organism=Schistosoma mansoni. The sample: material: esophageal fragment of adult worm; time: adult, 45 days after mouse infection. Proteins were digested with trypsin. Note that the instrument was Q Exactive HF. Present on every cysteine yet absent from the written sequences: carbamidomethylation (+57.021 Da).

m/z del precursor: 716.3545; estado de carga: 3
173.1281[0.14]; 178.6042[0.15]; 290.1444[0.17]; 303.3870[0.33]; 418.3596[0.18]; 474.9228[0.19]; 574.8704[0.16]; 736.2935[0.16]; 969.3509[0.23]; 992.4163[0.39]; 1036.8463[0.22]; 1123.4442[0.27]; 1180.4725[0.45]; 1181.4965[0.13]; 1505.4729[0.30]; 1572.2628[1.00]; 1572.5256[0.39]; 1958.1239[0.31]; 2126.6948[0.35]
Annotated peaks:
290.1444 → y2
992.4163 → y8
1123.4442 → y9
1180.4725 → y10
173.1281 → a2
Candidate sequences:
- SLQDIIAILGMDELSEEDR: possible
Neutral mass: 2146.042 Da